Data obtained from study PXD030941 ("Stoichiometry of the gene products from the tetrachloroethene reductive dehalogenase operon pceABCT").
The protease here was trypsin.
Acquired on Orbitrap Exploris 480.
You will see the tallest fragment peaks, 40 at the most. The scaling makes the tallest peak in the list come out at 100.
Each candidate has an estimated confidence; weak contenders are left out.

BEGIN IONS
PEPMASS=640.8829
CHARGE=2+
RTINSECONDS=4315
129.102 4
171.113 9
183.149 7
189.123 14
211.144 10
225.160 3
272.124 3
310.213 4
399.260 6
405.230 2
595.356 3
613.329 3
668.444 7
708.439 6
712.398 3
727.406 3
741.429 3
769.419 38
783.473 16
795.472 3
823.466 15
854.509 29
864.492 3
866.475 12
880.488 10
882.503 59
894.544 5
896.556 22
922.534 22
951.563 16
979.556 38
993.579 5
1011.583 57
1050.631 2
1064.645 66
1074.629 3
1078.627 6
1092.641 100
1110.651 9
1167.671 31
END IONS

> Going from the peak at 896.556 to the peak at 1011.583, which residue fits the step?
Observed 115.027, residue mass 115.027, matched to aspartate (D).

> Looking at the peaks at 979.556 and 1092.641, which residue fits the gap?
The gap is 113.085, which matches leucine or isoleucine (L/I), residue mass 113.084.

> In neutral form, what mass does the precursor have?
By the relation M = (m/z − 1.00728) × 2, M is 1279.751 Da.

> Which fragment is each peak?
- y2, 189.12
- y4, 399.26
- y6, 668.44
- y7, 783.47
- y8, 896.56
- y9, 1011.58
- y10, 1110.65
- y11, 1167.67
- b2, 171.11
- b7, 769.42
- b8, 882.50
- b9, 979.56
- b10, 1092.64
- y9-H2O, 993.58
- b8-H2O, 864.49
- b10-H2O, 1074.63
- a7, 741.43
- a8, 854.51
- a9, 951.56
- a10, 1064.65
- internal LP-CO, 183.15
- internal LP, 211.14
- internal GVD, 272.12
- internal PLV, 310.21

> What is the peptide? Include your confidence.
LGVDLDRLPLVA
Confidence: 0.99

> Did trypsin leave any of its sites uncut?
1 in total, after R7.

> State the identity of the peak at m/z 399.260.
The m/z 399.260 peak is y4, meaning the last 4 residues (PLVA), charge 1+.